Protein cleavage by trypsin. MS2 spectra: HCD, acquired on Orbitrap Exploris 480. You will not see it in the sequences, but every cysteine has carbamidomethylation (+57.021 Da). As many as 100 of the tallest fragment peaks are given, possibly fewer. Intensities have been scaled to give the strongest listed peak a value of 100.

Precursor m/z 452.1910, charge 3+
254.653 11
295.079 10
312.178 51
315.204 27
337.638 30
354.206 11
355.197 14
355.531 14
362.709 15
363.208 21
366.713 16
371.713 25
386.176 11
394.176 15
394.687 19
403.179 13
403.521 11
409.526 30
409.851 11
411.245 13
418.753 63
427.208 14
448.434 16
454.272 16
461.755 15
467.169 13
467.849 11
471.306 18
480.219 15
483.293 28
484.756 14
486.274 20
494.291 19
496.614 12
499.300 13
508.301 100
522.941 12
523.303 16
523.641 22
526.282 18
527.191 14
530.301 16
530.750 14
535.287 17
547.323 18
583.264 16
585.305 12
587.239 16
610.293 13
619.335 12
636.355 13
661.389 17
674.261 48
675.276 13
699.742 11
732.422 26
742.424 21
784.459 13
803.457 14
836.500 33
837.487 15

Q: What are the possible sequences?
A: M[Oxidation]M[Oxidation]TATLSCDHR
Confidence: very high, 99%

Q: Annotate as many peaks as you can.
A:
- 312.178: y2
- 427.208: y3
- 587.239: y4
- 674.261: y5
- 337.638: y5^2
- 394.176: y6^2
- 480.219: y8^2
- 530.750: y9^2
- 403.179: y10^3
- 295.079: b2
- 467.169: b4
Further peaks fit a co-eluting peptide: RTLGAKDPETVQPHVR, 4+, precursor 451.75. Ions: y3 411.245, b5 499.300, y4 508.301, y5 636.355, b7 742.424